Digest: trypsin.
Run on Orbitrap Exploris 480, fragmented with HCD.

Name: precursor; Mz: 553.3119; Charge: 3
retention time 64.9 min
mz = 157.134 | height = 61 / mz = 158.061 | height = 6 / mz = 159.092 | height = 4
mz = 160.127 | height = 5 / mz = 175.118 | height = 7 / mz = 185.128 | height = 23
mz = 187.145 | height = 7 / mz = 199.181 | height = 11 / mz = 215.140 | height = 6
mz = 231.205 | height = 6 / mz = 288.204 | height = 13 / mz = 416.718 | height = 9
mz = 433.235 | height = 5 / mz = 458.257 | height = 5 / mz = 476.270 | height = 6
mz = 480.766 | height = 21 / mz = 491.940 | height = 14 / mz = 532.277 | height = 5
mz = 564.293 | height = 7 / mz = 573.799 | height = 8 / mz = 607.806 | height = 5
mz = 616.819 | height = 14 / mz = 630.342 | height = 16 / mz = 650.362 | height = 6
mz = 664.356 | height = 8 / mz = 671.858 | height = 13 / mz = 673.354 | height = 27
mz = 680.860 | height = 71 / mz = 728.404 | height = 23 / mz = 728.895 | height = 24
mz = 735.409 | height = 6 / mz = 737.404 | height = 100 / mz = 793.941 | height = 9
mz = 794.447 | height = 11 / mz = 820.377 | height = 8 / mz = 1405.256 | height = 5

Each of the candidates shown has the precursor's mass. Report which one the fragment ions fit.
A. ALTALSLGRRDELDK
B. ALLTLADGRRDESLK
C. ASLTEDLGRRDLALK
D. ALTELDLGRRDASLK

Pick B, ALLTLADGRRDESLK.

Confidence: very strong
Peak labels: {"a2": 157.134, "b2": 185.128, "int LT-28": 187.145, "int LT": 215.140, "y4-18": 458.257, "y4": 476.270, "y8^2": 480.766, "y13^3": 491.940, "y10^2": 573.799, "y11^2": 630.342, "y12-18^2": 671.858, "y12^2": 680.860, "y13-18^2": 728.404, "y13-17^2": 728.895, "y13^2": 737.404, "y14^2": 793.941, "y14^2 isotope": 794.447}